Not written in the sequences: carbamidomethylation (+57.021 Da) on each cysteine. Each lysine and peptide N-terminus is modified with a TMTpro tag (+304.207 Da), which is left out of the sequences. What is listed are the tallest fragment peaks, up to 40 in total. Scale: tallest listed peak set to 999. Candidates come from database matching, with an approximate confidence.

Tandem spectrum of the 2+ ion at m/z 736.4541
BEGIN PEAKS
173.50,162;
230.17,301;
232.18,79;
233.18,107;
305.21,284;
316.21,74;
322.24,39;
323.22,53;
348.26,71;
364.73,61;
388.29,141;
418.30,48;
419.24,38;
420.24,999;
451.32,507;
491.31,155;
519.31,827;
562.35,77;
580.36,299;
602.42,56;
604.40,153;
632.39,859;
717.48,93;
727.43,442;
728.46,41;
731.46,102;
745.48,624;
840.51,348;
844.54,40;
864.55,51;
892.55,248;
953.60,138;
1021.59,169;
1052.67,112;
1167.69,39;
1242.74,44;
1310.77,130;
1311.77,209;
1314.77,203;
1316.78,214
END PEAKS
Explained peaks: y1+ (451.32); y2+ (580.36); y3+ (727.43); y4+ (840.51); y5+ (953.60); y6+ (1052.67); b1+ (420.24); b2+ (519.31); b3+ (632.39); b4+ (745.48); b5+ (892.55); b6+ (1021.59); y2-H2O+ (562.35); a2+ (491.31); a3+ (604.40); a4+ (717.48); a5+ (864.55); intact tag (305.21)
Top candidate: DVILFEK, confident
Mods: only the fixed ones
Formula: C57[13C]14H116N10[15N]4O18
Explained intensity: 74%
Bond coverage: 6 of 6
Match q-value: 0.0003
Protein: Plasminogen (Plg, Q01177)
Protein positions: 90-96
Order not fixed by the main ion series: none

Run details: Sample organism: Rattus norvegicus. Recorded for this sample: material: whole brain. The digestion used trypsin. Instrument and fragmentation method: Orbitrap Fusion, HCD.